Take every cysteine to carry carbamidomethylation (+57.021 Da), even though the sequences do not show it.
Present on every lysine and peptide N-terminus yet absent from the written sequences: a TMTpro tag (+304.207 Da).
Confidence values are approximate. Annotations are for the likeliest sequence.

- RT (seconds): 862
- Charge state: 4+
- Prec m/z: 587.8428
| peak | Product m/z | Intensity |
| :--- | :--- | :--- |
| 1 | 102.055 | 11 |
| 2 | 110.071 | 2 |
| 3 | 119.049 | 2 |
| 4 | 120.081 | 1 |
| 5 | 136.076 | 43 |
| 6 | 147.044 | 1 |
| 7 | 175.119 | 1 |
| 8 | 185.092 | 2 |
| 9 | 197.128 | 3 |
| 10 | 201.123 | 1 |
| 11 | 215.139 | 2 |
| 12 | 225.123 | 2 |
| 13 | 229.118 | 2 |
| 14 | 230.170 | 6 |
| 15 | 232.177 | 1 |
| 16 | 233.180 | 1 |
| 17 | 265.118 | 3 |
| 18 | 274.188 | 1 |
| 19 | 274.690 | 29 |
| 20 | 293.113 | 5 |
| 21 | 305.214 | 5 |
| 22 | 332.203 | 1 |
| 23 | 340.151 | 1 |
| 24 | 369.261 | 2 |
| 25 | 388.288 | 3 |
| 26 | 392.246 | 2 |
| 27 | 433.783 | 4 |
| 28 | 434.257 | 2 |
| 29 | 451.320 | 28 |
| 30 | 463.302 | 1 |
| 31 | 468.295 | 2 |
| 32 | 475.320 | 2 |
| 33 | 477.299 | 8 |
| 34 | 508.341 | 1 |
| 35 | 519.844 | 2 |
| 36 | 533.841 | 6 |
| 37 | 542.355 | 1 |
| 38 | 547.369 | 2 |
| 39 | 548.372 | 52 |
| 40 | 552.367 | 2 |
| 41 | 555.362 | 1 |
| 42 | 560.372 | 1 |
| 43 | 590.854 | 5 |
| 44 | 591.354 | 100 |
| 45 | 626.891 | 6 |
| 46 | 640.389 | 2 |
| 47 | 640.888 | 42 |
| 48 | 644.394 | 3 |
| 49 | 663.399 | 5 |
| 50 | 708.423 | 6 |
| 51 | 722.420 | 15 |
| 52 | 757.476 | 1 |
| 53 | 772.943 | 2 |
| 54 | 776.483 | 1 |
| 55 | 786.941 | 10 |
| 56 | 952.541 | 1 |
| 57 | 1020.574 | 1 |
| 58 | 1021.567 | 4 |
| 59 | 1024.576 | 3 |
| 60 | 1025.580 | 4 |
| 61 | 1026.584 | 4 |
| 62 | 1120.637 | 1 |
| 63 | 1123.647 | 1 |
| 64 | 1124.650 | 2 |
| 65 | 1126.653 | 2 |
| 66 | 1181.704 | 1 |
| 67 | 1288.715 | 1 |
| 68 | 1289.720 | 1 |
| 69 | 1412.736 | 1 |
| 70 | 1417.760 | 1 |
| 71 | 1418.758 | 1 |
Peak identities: 102.055: immonium E, 136.076: immonium Y, 201.123: internal SL, 229.118: internal LD, 265.118: internal YE-CO, 274.690: y2^2, 293.113: internal YE, 305.214: whole tag, 332.203: y3^2, 369.261: b1^2, 433.783: b2^2, 451.320: y1, 468.295: b3-H2O^2, 477.299: b3^2, 533.841: b4^2, 548.372: y2, 591.354: b5^2, 640.888: b6^2, 663.399: y3, 722.420: b7^2, 776.483: y4, 786.941: b8^2, 1181.704: b5
Best candidate: KESLDVYELDPK
Reliability: confident, 99%
Chemical formula: C88[13C]21H177N17[15N]6O32; Calculated mass: 2347.3457 Da; Precursor mass error: -1.5 ppm; Matched intensity: 78%; Bond coverage: 11 of 11; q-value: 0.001; Neutral mass: 2347.342 Da

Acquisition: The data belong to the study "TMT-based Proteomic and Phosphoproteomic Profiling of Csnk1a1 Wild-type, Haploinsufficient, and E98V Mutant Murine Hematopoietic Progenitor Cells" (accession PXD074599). Organism(s): Mus musculus. Proteins were digested with trypsin. How were the spectra acquired? On Orbitrap Exploris 480, using HCD.